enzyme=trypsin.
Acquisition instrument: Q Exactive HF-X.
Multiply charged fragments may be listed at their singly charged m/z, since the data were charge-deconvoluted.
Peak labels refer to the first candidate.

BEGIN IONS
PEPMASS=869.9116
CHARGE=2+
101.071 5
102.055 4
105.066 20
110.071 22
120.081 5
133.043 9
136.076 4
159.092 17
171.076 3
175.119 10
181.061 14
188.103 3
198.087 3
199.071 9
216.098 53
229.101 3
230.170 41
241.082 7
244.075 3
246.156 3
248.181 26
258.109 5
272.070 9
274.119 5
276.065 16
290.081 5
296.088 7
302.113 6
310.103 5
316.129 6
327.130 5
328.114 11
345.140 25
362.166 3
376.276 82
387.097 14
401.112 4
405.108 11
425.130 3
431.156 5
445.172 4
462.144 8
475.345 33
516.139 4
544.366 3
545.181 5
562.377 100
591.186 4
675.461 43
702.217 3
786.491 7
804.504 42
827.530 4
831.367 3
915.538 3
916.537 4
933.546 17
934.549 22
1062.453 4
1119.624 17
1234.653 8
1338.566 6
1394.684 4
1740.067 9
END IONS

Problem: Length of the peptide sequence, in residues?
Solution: 12 amino acid residues.

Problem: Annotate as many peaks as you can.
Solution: y3 = 562.377, y1 = 376.276, b2 = 216.098, y4 = 675.461, y5 = 804.504, tag ion = 230.170, y2 = 475.345, b3 = 345.140, y6 = 933.546, imm W = 159.092, y7 = 1119.624, int C(cam)D = 276.065, int EC(cam)D-H2O = 387.097, int EC(cam)D = 405.108, b3-NH3 = 328.114, imm C(cam) = 133.043, int EC(cam)-H2O = 272.070, b2-NH3 = 199.071, y8 = 1234.653, int C(cam)DW = 462.144, y5-H2O = 786.491, int WE = 316.129, int DW = 302.113, imm Q = 101.071, int QE = 258.109, int DWE = 431.156, int DW-CO = 274.119, int EC(cam) = 290.081, b3-H2O = 327.130, imm E = 102.055, int WEE = 445.172, int EC(cam)DW = 591.186, y9 = 1394.684, y6-H2O+i = 916.537, y6-H2O = 915.538, y3-H2O = 544.366, b2-H2O = 198.087, a2 = 188.103

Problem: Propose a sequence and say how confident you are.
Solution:
- SQEC(cam)DWEEISVK(tmt) (0.99)

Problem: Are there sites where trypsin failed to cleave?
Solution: Count: 0.

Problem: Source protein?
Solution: Periplakin (PPL, O60437), residues 1690 to 1701.